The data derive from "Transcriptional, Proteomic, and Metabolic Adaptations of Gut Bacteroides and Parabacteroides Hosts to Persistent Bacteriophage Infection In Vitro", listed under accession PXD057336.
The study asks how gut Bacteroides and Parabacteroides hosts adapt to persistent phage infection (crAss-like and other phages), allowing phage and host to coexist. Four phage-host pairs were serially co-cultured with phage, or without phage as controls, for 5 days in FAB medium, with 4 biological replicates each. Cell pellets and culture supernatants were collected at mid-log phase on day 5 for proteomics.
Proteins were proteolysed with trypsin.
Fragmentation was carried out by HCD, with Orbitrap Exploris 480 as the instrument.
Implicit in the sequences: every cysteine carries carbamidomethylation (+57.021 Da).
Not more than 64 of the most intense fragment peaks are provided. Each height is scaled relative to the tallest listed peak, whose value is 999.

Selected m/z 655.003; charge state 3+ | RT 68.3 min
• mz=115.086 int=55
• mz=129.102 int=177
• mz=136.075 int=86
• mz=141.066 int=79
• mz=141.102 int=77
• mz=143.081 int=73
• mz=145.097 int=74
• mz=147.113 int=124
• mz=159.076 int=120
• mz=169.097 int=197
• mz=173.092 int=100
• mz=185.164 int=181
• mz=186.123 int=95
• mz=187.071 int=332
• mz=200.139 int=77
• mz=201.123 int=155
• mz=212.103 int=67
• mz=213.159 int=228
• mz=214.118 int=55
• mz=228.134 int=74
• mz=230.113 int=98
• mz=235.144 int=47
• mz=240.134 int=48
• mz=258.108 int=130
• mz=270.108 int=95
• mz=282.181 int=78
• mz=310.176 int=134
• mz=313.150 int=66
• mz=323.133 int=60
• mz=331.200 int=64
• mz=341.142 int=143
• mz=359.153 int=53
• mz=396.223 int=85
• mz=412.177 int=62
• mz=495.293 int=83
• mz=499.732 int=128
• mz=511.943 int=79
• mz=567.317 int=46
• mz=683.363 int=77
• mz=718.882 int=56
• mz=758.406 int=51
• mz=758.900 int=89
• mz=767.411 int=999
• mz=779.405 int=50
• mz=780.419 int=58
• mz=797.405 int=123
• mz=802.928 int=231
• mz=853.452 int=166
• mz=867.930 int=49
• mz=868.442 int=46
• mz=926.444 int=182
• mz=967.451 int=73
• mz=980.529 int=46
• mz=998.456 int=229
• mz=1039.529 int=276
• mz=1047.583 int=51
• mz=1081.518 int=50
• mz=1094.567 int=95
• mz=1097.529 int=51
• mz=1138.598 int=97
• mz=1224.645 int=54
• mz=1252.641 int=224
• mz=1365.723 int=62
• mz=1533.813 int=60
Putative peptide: AN[Deamidated]ATAPAINVLETEKEYK
Match confidence: very high, 98%
Alternative assignments: -
Elemental formula: C86H139N21O31 | Calculated mass: 1961.9946 Da | Intensity explained: 75% | Bonds covered: 14 of 17
Annotated peaks: 129.102 (y(1)-18); 136.075 (immonium Y); 141.102 (internal AP-28); 145.097 (internal AT-28); 147.113 (y(1)); 159.076 (a(2)); 169.097 (internal AP); 173.092 (internal AT); 185.164 (internal VL-28); 186.123 (internal NV-28); 187.071 (b(2)); 200.139 (internal IN-28); 213.159 (internal VL); 214.118 (internal NV); 228.134 (internal IN); 230.113 (a(3)); 240.134 (internal APA); 258.108 (b(3)); 282.181 (internal PAI); 310.176 (y(2)); 341.142 (b(4)-18); 359.153 (b(4)); 396.223 (internal PAIN); 495.293 (internal PAINV); 567.317 (y(4)); 683.363 (y(11)^2); 718.882 (y(12)^2); 758.406 (y(13)-18^2); 758.900 (y(13)-17^2); 767.411 (y(13)^2); 797.405 (y(6)); 802.928 (y(14)^2); 853.452 (y(15)^2); 926.444 (y(7)); 1039.529 (y(8)); 1138.598 (y(9)); 1252.641 (y(10)); 1365.723 (y(11)); 1533.813 (y(13))